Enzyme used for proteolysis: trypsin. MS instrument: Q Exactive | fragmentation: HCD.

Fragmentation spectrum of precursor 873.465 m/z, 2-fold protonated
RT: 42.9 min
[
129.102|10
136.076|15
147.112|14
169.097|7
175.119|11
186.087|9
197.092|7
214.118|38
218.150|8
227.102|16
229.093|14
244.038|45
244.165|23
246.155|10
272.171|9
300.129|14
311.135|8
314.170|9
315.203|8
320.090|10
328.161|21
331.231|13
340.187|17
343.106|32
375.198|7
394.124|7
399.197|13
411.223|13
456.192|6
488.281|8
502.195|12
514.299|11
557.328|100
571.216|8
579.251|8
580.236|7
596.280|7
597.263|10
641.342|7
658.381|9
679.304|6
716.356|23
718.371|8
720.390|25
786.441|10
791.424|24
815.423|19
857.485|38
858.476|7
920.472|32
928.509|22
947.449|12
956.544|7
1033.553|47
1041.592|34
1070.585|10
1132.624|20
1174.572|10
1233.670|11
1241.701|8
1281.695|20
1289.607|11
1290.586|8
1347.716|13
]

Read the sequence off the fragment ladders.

Precursor record: m/z 873.465 | charge 2+ | neutral mass 1744.915 Da.

In the y series, reading runs from the C-terminus and begins at water plus a proton (19.018):
y1 147.112: +128.094 = K
y2 218.150: +71.038 = A
y3 331.231: +113.081 = L/I
y5 557.328: +226.097 = a gap (could be E + P, in either order)
y6 720.390: +163.062 = Y
y7 791.424: +71.034 = A
y8 920.472: +129.048 = E
y9 1033.553: +113.081 = L/I
y10 1132.624: +99.071 = V
y11 1233.670: +101.046 = T
y12 1347.716: +114.046 = N
What is left from the last y ion to MH+: 398.21 = an unread stretch

b ladder from the N-terminus, baseline proton = 1.007:
b2 214.118: +213.111 = a gap (could be G + R, or N + V, in either order)
b3 328.161: +114.043 = N
b4 399.197: +71.036 = A

So far the sequence reads {213.111}NANTVLEAY{226.097}LAK, with masses in place of the unread parts. Leu and Ile weigh the same, so both are written L.

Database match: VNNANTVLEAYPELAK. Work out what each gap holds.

213.111: VN, 213.111 by calculation
226.097: PE, 226.095 by calculation
Peptide mass: 1744.900 Da (calculated).

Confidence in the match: fairly high
Peaks accounted for:
129.102	y1-H2O
136.076	immonium Y
147.112	y1
186.087	int. NA
197.092	b2-NH3
214.118	b2
218.150	y2
227.102	int. PE
229.093	int. NN
300.129	int. NNA
311.135	b3-NH3
314.170	int. LEA
328.161	b3
331.231	y3
340.187	int. PEL
399.197	b4
411.223	int. PELA
557.328	y5
596.280	b6-H2O
597.263	b6-NH3
720.390	y6
791.424	y7
920.472	y8
1033.553	y9
1132.624	y10
1233.670	y11
1347.716	y12